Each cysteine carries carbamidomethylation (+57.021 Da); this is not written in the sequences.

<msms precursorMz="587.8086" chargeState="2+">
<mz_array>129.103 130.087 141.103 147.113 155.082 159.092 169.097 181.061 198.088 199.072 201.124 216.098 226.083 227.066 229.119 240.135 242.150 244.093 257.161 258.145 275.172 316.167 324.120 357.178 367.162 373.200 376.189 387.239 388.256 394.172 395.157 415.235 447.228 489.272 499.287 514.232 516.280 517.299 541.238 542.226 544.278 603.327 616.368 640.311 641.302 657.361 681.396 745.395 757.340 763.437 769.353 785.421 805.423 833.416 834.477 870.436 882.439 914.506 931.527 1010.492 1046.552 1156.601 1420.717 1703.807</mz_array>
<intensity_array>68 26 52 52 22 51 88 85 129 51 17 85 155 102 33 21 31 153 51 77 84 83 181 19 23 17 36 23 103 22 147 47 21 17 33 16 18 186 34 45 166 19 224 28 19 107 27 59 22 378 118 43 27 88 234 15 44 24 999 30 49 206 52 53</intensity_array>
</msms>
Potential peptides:
  QDPAFVEIQK - secure, 99%
Modifications: none
Molecular formula: C53H83N13O17
Theoretical neutral mass: 1173.6030 Da
Share of listed intensity explained: 80%
Neutral mass: 1173.603 Da
Residues whose order the peaks leave open: none
Annotation: 129.10 -> y1-H2O, 130.09 -> y1-NH3, 141.10 -> internal-PA-CO, 147.11 -> y1, 169.10 -> internal-PA, 201.12 -> internal-VE-CO, 216.10 -> a2, 226.08 -> b2-H2O, 227.07 -> b2-NH3, 229.12 -> internal-VE, 242.15 -> internal-IQ, 244.09 -> b2, 257.16 -> y2-H2O, 258.15 -> y2-NH3, 275.17 -> y2, 316.17 -> internal-PAF, 324.12 -> b3-NH3, 376.19 -> internal-FVE, 388.26 -> y3, 394.17 -> b4-H2O, 395.16 -> b4-NH3, 415.24 -> internal-PAFV, 447.23 -> internal-AFVE, 489.27 -> internal-FVEI, 499.29 -> y4-H2O, 517.30 -> y4, 541.24 -> b5-H2O, 542.23 -> b5-NH3, 544.28 -> internal-PAFVE, 616.37 -> y5, 640.31 -> b6-H2O, 657.36 -> internal-PAFVEI, 763.44 -> y6, 769.35 -> b7-H2O, 834.48 -> y7, 882.44 -> b8-H2O, 914.51 -> y8-NH3, 931.53 -> y8, 1010.49 -> b9-H2O, 1046.55 -> y9

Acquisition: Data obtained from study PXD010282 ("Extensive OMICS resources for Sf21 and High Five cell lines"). Organisms in this study: Spodoptera frugiperda and Trichoplusia ni. The sample: strain: High Five; material: cells; extract: tryptic peptides, high pH reversed-phase prefractionated; method: MaxQuant Andromeda peak list, HCD FTMS. Proteins were digested with trypsin. Note that fragments of known charge are reported as if singly charged.